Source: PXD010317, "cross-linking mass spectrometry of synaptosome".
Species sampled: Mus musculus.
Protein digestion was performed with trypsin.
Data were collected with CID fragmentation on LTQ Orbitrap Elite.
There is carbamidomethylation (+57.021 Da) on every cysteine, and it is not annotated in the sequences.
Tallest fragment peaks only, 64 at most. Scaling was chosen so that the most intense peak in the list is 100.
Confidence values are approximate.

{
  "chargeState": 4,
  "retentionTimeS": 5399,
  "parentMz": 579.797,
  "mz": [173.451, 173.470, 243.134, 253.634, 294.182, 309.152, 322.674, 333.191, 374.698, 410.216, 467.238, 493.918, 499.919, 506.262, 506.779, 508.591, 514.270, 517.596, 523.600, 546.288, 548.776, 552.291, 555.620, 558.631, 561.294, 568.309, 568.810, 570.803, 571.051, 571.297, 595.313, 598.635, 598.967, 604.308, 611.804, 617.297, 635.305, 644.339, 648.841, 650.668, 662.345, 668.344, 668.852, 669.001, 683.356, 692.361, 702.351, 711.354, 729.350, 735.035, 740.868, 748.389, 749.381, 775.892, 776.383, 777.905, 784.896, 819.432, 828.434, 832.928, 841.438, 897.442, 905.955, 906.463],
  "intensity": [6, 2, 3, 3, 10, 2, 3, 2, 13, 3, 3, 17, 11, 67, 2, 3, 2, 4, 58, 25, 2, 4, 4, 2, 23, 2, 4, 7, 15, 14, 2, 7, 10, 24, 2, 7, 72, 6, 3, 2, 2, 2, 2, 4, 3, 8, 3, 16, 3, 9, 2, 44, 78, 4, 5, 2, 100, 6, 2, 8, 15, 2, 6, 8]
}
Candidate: IADENGKPRPAFSNALEPDFK
Probability correct: 99%
Chemical formula: C103H158N28O33 | Bonds covered: 9 of 20 | Source protein: Dystroglycan 1 (Dag1, Q62165) | Location: 679-699 | Order not fixed by the main ion series: D3-F12, P18-D19, F20-K21
Fragment matches: [(784.896, "b15++"), (749.381, "b14++"), (635.305, "y5"), (506.262, "y4"), (523.600, "b15+++"), (748.389, "y6"), (604.308, "b17+++"), (561.294, "b16+++"), (711.354, "y19+++"), (841.438, "b16++"), (374.698, "y6++"), (499.919, "b14+++"), (294.182, "y2"), (735.035, "y20+++"), (832.928, "b16-NH3++"), (692.361, "b13++"), (906.463, "b17++ isotope"), (617.297, "y5-H2O"), (905.955, "b17++"), (819.432, "y7"), (776.383, "b15-NH3++"), (775.892, "b15-H2O++"), (253.634, "y4++"), (410.216, "y7++"), (243.134, "int. LE"), (648.841, "b12++"), (683.356, "b13-H2O++"), (467.238, "y8++"), (740.868, "b14-NH3++"), (309.152, "y5-H2O++"), (897.442, "b17-NH3++")]